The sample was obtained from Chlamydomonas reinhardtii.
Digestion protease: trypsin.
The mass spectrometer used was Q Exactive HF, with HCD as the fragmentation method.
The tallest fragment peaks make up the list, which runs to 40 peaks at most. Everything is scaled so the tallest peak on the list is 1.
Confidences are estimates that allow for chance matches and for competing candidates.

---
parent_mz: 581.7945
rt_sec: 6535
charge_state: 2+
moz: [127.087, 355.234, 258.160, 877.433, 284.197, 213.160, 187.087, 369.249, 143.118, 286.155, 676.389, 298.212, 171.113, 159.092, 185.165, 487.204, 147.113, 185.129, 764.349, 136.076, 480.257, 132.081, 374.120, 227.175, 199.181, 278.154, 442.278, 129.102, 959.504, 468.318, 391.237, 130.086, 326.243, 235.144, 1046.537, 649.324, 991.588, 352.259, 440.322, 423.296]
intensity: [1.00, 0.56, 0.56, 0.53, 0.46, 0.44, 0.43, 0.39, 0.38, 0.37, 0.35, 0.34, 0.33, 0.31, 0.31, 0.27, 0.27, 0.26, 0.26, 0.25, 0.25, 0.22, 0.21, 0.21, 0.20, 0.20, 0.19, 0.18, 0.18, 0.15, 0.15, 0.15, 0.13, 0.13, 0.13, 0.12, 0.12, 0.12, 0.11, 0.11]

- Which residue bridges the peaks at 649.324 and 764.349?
  The gap amounts to 115.025; the matching residue is aspartate (D) at residue mass 115.027.

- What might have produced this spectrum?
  {"VWLDEELMK": "firm"}

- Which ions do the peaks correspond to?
  y1 = 147.113 | y2 = 278.154 | y3 = 391.237 | y5 = 649.324 | y6 = 764.349 | y7 = 877.433 | b2 = 286.155 | y1-H2O = 129.102 | y1-NH3 = 130.086 | a2 = 258.160 | internal-DEE = 374.120 | internal-LDEE = 487.204 | W immonium = 159.092

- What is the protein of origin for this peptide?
  Uncharacterized protein (CHLRE_06g261900v5, A8HXB8), residues 136 to 144.